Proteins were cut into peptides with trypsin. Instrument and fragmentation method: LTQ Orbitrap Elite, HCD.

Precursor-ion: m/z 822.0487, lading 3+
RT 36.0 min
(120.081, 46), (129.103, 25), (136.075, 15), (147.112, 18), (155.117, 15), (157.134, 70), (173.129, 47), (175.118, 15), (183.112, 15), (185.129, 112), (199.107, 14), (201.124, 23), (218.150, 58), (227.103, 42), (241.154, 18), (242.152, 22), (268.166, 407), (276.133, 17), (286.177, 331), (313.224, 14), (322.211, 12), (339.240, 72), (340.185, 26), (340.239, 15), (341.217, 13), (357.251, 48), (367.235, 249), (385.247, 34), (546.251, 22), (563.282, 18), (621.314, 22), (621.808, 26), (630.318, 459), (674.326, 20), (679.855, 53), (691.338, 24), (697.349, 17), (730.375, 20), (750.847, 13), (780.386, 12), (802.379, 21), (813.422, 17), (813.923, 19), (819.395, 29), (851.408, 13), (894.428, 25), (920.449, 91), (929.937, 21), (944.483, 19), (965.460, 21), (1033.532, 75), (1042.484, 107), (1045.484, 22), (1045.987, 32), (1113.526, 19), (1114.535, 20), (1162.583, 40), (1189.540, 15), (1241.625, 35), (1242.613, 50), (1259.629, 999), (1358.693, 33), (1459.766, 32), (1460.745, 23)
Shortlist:
1) AGFVC[+57.0215]AASSLGGGAHESSLC[+57.0215]EQLR (0.90)
Formula: C101H162N32O36S2; Monoisotopic mass: 2463.1271 Da; Matched intensity: 5%; Cleavages seen: 7 of 23
Peak labels:
120.081  Imm-F
175.118  y1
276.133  b3
750.847  y14^2
894.428  y17^2
929.937  y18^2
965.460  y19^2
1045.484  y20^2
1045.987  y20^2 isotope